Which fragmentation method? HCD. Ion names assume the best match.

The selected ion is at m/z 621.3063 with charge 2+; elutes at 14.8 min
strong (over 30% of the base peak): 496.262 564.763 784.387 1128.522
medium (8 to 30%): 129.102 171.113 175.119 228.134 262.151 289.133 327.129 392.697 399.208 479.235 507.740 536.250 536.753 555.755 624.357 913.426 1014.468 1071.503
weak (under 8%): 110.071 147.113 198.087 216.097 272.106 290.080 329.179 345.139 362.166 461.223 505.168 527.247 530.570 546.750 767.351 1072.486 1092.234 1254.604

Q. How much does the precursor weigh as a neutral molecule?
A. (m/z − 1.00728) × 2 = 1240.598 Da.

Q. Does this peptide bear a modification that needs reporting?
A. Yes, this peptide carries carbamidomethylation on C6.

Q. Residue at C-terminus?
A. That is arginine (R).

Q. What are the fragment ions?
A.
175.119,y1
262.151,y2
399.208,y3
496.262,y4
624.357,y5
784.387,y6
392.697,y6²⁺
913.426,y7
1014.468,y8
507.740,y8²⁺
1071.503,y9
536.250,y9²⁺
1128.522,y10
564.763,y10²⁺
171.113,b2
228.134,b3
329.179,b4
479.235,y4-NH3
767.351,y6-NH3
527.247,y9-H2O²⁺
555.755,y10-H2O²⁺
198.087,internal GGT-H2O
216.097,internal GGT
289.133,internal C[+57.0215]K
290.080,internal EC[+57.0215]
345.139,internal GGTE
110.071,imm. H
536.753,y9²⁺+i

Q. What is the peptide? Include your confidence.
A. IGGTEC[+57.0215]KPHSR (99%)